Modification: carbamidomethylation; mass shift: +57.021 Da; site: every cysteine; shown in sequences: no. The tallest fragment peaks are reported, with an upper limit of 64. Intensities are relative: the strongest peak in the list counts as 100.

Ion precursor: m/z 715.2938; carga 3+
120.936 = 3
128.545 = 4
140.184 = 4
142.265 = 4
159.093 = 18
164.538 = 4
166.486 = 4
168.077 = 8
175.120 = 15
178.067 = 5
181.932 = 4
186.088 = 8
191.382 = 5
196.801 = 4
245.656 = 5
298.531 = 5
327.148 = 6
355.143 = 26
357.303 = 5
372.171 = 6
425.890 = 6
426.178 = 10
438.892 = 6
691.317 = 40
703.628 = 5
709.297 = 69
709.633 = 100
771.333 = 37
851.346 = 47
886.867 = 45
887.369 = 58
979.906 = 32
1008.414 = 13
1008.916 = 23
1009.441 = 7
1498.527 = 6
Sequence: QGWACCPYRQGVCCADR
Estimated confidence: very likely
Runners-up: -
Modifications: only the fixed ones
Elemental formula: C86H130N30O27S4
Intensity explained: 86%
Bonds covered: 7 of 16
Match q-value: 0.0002
Protein's organism: Homo sapiens
Order not fixed by the main ion series: P7-D16
Annotation: [(159.093, "imm. W"), (168.077, "b2-H2O"), (175.120, "y1"), (186.088, "b2"), (355.143, "b3-NH3"), (372.171, "b3"), (426.178, "b4-NH3"), (691.317, "y11(2+)"), (709.297, "prec-H2O(3+)"), (709.633, "prec-NH3(3+)"), (771.333, "y12(2+)"), (851.346, "y13(2+)"), (886.867, "y14(2+)"), (887.369, "y14(2+) 13C"), (979.906, "y15(2+)"), (1008.414, "y16(2+)"), (1008.916, "y16(2+) 13C")]

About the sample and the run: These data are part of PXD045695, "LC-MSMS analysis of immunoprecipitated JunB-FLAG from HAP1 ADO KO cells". The sample is from Homo sapiens. Experimental condition: strain: HAP1; material: cells; genotype: ADO knockout, transfected with JUNB-FLAG plasmid; health: chronic myelogenous leukemia derived cell line; treatment: non-targeting control siRNA; dose: 25 nM siRNA; medium: IMDM; extract: JUNB-FLAG immunoprecipitation (Flag-Trap), Arg-C digest. Tandem mass spectra were obtained on Orbitrap Eclipse by means of HCD fragmentation.